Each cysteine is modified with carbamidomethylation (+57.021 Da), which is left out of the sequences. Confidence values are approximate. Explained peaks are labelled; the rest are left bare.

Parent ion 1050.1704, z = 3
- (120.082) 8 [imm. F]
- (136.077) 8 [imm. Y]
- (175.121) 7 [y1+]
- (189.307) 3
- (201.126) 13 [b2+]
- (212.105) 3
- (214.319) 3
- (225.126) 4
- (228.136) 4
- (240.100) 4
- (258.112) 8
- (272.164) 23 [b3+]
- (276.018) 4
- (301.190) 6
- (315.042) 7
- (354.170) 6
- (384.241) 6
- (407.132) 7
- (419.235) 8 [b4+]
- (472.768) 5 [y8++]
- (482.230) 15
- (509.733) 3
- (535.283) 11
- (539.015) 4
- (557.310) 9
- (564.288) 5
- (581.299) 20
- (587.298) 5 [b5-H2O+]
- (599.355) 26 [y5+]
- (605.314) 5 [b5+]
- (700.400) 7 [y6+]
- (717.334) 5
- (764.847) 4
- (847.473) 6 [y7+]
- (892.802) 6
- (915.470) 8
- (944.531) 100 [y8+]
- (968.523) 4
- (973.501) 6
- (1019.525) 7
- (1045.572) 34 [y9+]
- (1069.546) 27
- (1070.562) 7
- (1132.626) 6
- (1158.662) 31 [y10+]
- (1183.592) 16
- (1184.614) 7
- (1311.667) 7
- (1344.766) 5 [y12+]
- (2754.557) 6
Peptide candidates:
#1 SLAFWLMDAEMYTNMSVLTPFTPVIDR	very likely
Formula: C144H218N32O41S3; Calculated monoisotopic mass: 3147.5119 Da; Protein match: 1,4-alpha-glucan-branching enzyme (GBE1, Q04446); Species: Homo sapiens; Precursor neutral mass: 3147.489 Da; Order taken from the database: S1-L2, L6-M15, S16-V17, P23-D26

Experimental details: This sample is of Homo sapiens origin. Proteolysis was carried out with trypsin. Fragmentation was carried out by HCD.